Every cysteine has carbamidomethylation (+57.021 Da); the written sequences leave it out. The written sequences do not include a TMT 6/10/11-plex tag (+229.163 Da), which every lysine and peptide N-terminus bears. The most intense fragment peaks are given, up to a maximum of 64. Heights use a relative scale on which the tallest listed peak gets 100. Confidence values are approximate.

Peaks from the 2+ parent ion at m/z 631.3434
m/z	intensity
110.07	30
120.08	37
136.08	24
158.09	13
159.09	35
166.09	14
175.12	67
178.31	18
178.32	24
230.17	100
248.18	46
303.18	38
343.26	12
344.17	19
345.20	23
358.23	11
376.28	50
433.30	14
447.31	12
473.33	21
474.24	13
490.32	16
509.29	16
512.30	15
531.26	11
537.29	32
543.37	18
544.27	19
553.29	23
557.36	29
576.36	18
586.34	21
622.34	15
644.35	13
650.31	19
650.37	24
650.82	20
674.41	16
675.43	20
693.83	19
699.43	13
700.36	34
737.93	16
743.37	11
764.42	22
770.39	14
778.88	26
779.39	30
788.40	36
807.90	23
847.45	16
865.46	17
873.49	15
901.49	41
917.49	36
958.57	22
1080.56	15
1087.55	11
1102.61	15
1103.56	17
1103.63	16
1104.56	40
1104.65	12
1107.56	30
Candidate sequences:
1) DEGIGSLWR | almost certain, 99%
Molecular formula: C53[13C]4H89N14[15N]O17
Precursor error: +4.5 ppm
Share of listed intensity explained: 30%
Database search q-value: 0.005
Order taken from the database: G5-S6
Fragment ions:
110.07	30	?
120.08	37	?
136.08	24	?
158.09	13	y1-NH3
159.09	35	W immonium
166.09	14	?
175.12	67	y1
178.31	18	?
178.32	24	?
230.17	100	whole tag
248.18	46	?
303.18	38	?
343.26	12	?
344.17	19	y2-NH3
345.20	23	b1
358.23	11	?
376.28	50	?
433.30	14	?
447.31	12	?
473.33	21	?
474.24	13	b2
490.32	16	?
509.29	16	?
512.30	15	?
531.26	11	b3
537.29	32	?
543.37	18	?
544.27	19	?
553.29	23	?
557.36	29	?
576.36	18	?
586.34	21	?
622.34	15	prec-H2O++
644.35	13	b4
650.31	19	?
650.37	24	?
650.82	20	?
674.41	16	?
675.43	20	?
693.83	19	?
699.43	13	?
700.36	34	?
737.93	16	?
743.37	11	?
764.42	22	?
770.39	14	b6-H2O
778.88	26	?
779.39	30	?
788.40	36	b6
807.90	23	?
847.45	16	?
865.46	17	?
873.49	15	a7
901.49	41	b7
917.49	36	y8
958.57	22	?
1080.56	15	?
1087.55	11	?
1102.61	15	?
1103.56	17	?
1103.63	16	?
1104.56	40	?
1104.65	12	?
1107.56	30	?

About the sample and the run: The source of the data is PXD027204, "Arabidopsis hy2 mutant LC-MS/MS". Organism: Arabidopsis thaliana. Experimental condition: strain: Col-4; material: seedlings; genotype: wild type; medium: half-strength Murashige and Skoog, 1% sucrose, agar; fraction: 5. Proteolysis: trypsin. Recorded with HCD fragmentation (instrument: Orbitrap Fusion Lumos).